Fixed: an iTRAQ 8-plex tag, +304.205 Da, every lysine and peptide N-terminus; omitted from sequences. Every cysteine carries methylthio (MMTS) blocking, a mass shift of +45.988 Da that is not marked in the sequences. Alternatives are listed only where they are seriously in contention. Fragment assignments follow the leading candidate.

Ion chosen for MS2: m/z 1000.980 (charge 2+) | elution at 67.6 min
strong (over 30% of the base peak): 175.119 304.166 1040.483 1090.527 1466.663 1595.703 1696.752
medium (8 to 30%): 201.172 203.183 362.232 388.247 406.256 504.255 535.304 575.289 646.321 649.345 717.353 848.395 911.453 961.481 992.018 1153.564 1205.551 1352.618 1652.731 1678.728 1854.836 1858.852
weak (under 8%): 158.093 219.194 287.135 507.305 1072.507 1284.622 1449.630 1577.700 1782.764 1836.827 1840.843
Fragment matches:
ion	m/z
y(1) +R	175.12
y(2) +E	304.17
y(4) +AE	504.26
y(5) +A	575.29
y(6) +A	646.32
y(7) +A	717.35
y(8) +M	848.40
y(9) +L	961.48
y(10) +E	1090.53
y(11) +D	1205.55
y(12) +F	1352.62
y(13) +N	1466.66
y(14) +E	1595.70
b(1) +T	406.26
b(2) +E	535.30
b(3) +N	649.35
b(5) +FD	911.45
b(6) +E	1040.48
b(7) +L	1153.56
b(8) +M	1284.62
y(1)-NH3	158.09
y(2)-NH3	287.14
y(10)-H2O	1072.51
y(13)-NH3	1449.63
y(14)-H2O	1577.70
a(2)	507.31
Call: TENFDELMAAAAEER [0.99]
Molecular formula: C77[13C]7H133N22[15N]O31S | Theoretical neutral mass: 1999.9464 Da | Cleavages seen: 13 of 14 | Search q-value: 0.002 | Order not fixed by the main ion series: A12-E13

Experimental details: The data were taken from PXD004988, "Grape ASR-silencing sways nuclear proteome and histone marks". Sample source (organism): Vitis vinifera. Recorded for this sample: strain: 41B embryogenic cell line; material: nuclei of embryogenic suspension cells; medium: half-strength MS medium with glycerol, maltose and naphthoxyacetic acid; extract: NaCl fraction (nucleosolic proteins); itraq mix: wild type (4 channels) and VvMSA-RNAi (4 channels). Protease: trypsin. Spectra from LTQ Orbitrap Velos.